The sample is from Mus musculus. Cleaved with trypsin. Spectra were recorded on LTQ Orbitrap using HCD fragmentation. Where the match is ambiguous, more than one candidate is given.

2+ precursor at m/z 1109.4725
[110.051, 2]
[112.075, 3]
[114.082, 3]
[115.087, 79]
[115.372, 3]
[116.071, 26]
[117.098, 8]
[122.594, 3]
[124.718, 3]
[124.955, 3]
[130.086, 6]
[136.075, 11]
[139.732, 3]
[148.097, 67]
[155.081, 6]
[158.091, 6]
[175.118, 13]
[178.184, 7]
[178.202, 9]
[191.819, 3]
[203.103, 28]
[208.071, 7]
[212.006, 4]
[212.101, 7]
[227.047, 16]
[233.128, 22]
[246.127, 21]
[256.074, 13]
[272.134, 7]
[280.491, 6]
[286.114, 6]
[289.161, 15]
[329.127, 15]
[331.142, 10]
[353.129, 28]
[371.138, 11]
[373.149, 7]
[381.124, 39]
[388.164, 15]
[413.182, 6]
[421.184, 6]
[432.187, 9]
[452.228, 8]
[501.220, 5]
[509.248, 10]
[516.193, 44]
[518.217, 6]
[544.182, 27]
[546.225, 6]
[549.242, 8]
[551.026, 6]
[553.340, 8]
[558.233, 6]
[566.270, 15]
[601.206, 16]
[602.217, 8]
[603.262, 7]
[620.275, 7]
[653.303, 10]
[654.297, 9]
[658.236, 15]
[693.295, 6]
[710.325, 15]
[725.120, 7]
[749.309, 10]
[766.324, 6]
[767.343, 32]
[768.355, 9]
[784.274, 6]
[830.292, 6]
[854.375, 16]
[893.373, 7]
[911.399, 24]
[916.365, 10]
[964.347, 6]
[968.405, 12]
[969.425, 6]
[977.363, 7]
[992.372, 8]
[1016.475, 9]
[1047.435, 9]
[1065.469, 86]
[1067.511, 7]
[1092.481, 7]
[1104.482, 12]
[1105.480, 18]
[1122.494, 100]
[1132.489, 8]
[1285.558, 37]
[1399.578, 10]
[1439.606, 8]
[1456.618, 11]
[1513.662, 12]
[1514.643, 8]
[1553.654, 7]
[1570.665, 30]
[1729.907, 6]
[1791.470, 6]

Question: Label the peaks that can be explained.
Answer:
175.118	y1 +R
289.161	y3 +GG
452.228	y4 +Y
509.248	y5 +G
566.270	y6 +G
653.303	y7 +S
710.325	y8 +G
767.343	y9 +G
854.375	y10 +S
911.399	y11 +G
968.405	y12 +G
1065.469	y13 +P
1122.494	y14 +G
1285.558	y15 +Y
1399.578	y16 +N
1456.618	y17 +G
1513.662	y18 +G
1570.665	y19 +G
331.142	b3 +[+28.0313]-NMG
388.164	b4 +G
158.091	y1-NH3
272.134	y3-NH3
549.242	y6-NH3
693.295	y8-NH3
893.373	y11-H2O
1104.482	y14-H2O
1105.480	y14-NH3
1439.606	y17-NH3
1553.654	y19-NH3
371.138	b4-NH3
916.365	b10-NH3
115.087	a1
246.127	a2
155.081	int(GP)
212.101	int(GGP)
286.114	int(GGGN)
432.187	int(NYGP)
136.075	Imm-Y

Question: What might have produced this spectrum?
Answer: {"[+28.0313]-NMGGPYGGGNYGPGGSGGSGGYGGR": 0.90}

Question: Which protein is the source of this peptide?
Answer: Heterogeneous nuclear ribonucleoproteins A2/B1 (Hnrnpa2b1, O88569), residues 326 to 350.

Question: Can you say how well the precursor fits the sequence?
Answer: Error in ppm: +0.5 (calculated m/z 1109.4720).